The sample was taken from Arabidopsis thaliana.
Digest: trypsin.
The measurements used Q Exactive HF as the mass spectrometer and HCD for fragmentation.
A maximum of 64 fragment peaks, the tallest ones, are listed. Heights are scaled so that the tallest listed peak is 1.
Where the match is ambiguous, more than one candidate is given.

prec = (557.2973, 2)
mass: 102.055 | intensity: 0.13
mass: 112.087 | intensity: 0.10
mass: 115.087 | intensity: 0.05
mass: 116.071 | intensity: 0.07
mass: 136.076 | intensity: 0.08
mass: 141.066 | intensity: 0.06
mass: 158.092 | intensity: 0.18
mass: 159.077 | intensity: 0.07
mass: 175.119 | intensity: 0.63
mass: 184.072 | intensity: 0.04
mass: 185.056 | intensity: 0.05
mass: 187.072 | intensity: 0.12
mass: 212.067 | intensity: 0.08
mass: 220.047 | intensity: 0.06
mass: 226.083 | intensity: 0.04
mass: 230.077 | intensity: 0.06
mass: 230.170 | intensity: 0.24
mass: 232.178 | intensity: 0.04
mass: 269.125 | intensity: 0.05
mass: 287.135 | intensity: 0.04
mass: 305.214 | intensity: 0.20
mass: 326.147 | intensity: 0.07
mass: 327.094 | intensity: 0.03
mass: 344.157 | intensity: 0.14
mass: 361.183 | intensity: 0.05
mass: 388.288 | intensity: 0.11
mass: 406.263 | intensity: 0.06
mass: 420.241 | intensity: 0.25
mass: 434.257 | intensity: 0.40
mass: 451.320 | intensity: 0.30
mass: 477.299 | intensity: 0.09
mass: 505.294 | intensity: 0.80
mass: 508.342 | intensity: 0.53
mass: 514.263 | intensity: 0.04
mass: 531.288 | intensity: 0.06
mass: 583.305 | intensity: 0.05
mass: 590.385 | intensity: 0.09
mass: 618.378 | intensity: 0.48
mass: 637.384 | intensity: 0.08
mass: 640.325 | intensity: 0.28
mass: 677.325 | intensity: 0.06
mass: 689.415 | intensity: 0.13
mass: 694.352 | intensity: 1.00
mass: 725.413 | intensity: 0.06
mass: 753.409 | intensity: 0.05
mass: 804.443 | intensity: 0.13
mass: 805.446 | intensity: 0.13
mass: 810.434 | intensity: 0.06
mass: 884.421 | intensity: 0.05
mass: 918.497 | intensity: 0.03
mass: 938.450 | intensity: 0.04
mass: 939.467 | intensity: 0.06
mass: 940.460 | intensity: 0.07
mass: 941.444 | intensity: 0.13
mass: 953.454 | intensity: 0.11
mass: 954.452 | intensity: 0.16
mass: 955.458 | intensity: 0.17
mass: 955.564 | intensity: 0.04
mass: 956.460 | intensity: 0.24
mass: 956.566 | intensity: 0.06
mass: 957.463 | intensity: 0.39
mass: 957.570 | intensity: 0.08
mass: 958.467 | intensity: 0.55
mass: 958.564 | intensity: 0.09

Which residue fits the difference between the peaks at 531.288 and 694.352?
The step is 163.064; tyrosine (Y) has residue mass 163.063 and matches it.

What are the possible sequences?
(tmtpro)-DYGIGER
Certainty: secure, 99%

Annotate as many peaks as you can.
ion	m/z
immonium E	102.055
immonium R-NH3	112.087
immonium Y	136.076
y1-NH3+	158.092
y1+	175.119
y2-NH3+	287.135
cleaved tag	305.214
y3-NH3+	344.157
y3+	361.183
b1+	420.241
y5-NH3+	514.263
y5+	531.288
b2+	583.305
b3+	640.325
y6-NH3+	677.325
y6+	694.352
a4+	725.413
b4+	753.409
b5+	810.434
b6+	939.467
Likely also present: (tmtpro)-EALADNNEGK(tmtpro), charge 3, m/z 556.97; its peaks: y1+ 451.320, b2+ 505.294, y2+ 508.342, b3+ 618.378, y3+ 637.384, b4+ 689.415, b5+ 804.443